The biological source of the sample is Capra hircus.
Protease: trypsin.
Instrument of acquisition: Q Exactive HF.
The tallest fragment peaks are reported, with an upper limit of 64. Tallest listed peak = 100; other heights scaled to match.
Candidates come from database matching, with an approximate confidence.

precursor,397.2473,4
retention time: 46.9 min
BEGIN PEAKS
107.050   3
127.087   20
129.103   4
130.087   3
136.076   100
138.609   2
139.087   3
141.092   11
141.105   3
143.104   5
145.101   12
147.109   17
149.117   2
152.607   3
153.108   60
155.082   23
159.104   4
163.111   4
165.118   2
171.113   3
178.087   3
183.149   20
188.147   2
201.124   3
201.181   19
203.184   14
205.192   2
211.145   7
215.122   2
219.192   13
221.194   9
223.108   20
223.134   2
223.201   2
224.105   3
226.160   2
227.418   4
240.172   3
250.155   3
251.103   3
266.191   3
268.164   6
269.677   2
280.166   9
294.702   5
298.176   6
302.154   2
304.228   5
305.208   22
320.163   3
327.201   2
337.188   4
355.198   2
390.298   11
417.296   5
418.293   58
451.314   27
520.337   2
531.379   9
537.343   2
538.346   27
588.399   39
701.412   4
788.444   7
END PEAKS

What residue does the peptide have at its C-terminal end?
K (lysine).

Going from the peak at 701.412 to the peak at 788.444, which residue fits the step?
That is a gap of 87.032, so it matches serine (S) (residue mass 87.032).

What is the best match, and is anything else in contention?
(+304.21)-ILGPLSYSK(+304.21) (very strong)

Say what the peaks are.
451.314 is y1, 226.160 is y1++, 538.346 is y2, 269.677 is y2++, 701.412 is y3, 788.444 is y4, 418.293 is b1, 531.379 is b2, 588.399 is b3, 520.337 is y2-H2O, 390.298 is a1, 127.087 is int. GP-CO, 155.082 is int. GP, 171.113 is int. LG, 201.124 is int. LS, 268.164 is int. LGP, 280.166 is int. PLS-H2O, 298.176 is int. PLS, 136.076 is imm(Y), 305.208 is intact tag

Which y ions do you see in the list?
y1, y2, y3 and y4.

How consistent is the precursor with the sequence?
Calc. m/z 397.2498, error -6.3 ppm.

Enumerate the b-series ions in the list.
b1, b2 and b3.

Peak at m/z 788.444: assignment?
m/z 788.444 is due to y4, that is, the last 4 residues (SYSK), charge 1+.